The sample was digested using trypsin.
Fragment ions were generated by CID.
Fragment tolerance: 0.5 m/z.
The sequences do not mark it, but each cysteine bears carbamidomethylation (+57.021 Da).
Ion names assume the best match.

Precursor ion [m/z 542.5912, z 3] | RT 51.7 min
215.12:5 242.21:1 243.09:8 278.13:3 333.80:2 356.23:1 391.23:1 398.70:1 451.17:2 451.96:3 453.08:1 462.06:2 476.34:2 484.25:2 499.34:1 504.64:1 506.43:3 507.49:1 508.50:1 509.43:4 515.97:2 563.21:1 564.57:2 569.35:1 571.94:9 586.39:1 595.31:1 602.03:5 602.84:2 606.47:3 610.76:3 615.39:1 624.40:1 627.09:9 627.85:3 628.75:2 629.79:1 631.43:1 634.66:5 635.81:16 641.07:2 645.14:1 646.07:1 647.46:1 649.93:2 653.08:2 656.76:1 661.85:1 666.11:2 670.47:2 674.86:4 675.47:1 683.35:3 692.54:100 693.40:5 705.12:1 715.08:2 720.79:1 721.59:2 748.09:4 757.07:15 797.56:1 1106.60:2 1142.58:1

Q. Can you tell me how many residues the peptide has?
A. Peptide length = 13 residues.

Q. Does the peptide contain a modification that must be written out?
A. The answer is no.

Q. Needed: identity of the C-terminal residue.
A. Lysine, written K.

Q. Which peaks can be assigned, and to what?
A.
278.13	y2 +MK
506.43	y8++
571.94	y9++ +M
635.81	y10++ +Q
692.54	y11++ +L
757.07	y12++ +E
243.09	b2 +LE
610.76	b10++
674.86	b11++ +E
683.35	y11-H2O++
215.12	a2
627.09	y10-H2O++ or y10-NH3++

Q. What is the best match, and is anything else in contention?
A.
1. LELQMTEDMKEMK: very strong

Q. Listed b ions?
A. b2, b10 and b11.

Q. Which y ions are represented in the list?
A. y2, y8, y9, y10, y11 and y12.

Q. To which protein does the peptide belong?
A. Protein FAM81A (Fam81a, Q3UXZ6, Mus musculus), residues 306 to 318; it is shared, with other genes numbering 1.